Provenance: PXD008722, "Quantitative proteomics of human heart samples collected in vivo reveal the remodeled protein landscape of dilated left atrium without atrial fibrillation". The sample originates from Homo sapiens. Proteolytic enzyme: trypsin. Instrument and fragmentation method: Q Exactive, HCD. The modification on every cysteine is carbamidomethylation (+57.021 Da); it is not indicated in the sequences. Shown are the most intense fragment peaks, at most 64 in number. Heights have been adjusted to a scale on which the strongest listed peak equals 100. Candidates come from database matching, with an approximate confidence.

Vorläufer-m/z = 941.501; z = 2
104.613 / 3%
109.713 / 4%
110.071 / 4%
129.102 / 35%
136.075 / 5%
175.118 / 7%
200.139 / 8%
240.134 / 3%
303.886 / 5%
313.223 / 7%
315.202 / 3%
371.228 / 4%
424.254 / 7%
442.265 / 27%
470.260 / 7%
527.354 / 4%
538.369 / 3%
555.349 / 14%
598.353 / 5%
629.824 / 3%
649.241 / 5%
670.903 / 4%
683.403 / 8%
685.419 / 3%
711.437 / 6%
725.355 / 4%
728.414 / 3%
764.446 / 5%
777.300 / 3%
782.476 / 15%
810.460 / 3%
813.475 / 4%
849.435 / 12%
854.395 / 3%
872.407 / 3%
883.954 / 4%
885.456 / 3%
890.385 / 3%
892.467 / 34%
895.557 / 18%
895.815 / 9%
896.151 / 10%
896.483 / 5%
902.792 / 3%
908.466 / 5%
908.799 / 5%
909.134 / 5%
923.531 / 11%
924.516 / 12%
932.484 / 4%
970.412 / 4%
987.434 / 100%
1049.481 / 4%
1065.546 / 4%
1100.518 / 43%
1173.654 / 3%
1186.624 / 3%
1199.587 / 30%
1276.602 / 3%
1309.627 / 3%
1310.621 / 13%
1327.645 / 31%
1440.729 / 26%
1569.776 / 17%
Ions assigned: y(5) = 649.241, y(6) = 777.300, y(7) = 890.385, y(8) = 987.434, y(9) = 1100.518, y(10) = 1199.587, y(11) = 1327.645, y(12) = 1440.729, y(13) = 1569.776, y(14)++ = 849.435, b(3) = 313.223, b(4) = 442.265, b(5) = 555.349, b(6) = 683.403, b(7) = 782.476, b(8) = 895.557, b(14)++ = 810.460, y(8)-NH3 = 970.412, y(11)-H2O = 1309.627, y(11)-NH3 = 1310.621, b(4)-H2O = 424.254, a(5) = 527.354, precursor-H2O++ = 932.484, int. AK = 200.139, int. KEI = 371.228, int. EIQV = 470.260, int. PLQRDD = 725.355
Interpretation: IAKEIQVIPLQRDDED
Reliability: confident, 99%
Close rivals: none in contention
Modifications: none
Monoisotopic mass: 1880.9844 Da
Intensity explained: 64%
Protein: Inositol monophosphatase 1 (IMPA1, P29218)
Residues: 262-277
Measured neutral mass: 1880.987 Da
Order not shown by the fragments: I1-A2, R12-D14, E15-D16